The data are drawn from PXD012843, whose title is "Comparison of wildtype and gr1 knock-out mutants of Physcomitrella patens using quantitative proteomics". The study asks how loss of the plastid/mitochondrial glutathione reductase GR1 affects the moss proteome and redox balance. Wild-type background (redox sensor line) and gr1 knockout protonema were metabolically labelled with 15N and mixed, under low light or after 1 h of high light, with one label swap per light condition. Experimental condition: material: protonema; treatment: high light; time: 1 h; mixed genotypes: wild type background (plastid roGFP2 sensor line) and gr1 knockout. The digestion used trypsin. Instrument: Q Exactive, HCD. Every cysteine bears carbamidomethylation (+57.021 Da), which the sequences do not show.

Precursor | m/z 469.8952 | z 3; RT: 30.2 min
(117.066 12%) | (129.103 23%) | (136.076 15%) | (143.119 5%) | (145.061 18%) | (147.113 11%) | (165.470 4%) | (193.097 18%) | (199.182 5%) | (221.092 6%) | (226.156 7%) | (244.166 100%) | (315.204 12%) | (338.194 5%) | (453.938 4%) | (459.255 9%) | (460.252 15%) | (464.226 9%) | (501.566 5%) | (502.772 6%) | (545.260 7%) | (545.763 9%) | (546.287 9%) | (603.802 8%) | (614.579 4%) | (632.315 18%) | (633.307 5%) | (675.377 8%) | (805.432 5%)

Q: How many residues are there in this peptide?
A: Residue count: 14.

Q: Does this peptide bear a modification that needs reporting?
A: Modifications to report: none.

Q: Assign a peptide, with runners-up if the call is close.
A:
#1 GSGDSSLESKPSTR, probability 0.99

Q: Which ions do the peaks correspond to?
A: [(460.252, "y4"), (675.377, "y6 +SK"), (338.194, "y6(2+)"), (459.255, "y8(2+) +LE"), (502.772, "y9(2+) +S"), (546.287, "y10(2+) +S"), (603.802, "y11(2+) +D"), (632.315, "y12(2+) +G"), (145.061, "b2 +GS"), (117.066, "a2"), (464.226, "p-17(3+)")]

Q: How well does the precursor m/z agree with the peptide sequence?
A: The calculated value is m/z 469.8952, and the resulting error is 0.0 ppm.

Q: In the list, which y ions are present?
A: y4, y6, y8, y9, y10, y11 and y12.

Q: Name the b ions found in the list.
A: b2.

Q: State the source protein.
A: Tudor domain-containing protein (LOC112294574, A0A2K1J4F2), residues 236 to 249.